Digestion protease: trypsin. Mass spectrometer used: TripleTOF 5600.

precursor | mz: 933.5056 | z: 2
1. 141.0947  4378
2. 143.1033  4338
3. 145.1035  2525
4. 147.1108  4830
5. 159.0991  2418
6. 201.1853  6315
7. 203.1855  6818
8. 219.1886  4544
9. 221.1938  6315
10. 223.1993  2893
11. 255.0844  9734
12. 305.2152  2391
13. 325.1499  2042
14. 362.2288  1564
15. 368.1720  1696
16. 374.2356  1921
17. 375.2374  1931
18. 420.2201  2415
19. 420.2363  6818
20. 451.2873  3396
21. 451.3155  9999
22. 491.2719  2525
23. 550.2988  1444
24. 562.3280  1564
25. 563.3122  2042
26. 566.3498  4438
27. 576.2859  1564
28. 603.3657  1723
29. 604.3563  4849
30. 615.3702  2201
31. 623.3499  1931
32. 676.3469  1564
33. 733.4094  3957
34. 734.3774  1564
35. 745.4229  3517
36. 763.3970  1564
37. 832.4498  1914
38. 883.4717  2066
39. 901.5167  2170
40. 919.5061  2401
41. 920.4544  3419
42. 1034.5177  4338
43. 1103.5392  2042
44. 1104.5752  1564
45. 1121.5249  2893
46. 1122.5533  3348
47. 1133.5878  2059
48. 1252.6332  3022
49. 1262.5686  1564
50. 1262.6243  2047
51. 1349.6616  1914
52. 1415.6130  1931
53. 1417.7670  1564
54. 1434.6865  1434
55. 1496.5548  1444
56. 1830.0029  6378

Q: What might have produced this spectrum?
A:
1. [+304.2054]-DALEVSSDMYK[+304.2054] - 99%

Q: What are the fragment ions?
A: 451.3155 -> y1, 745.4229 -> y3, 1034.5177 -> y6, 1133.5878 -> y7, 1262.6243 -> y8, 420.2363 -> b1, 491.2719 -> b2, 604.3563 -> b3, 733.4094 -> b4, 919.5061 -> b6, 1103.5392 -> b8-H2O, 305.2152 -> cleaved tag

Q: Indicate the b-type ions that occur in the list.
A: b1, b2, b3, b4 and b6.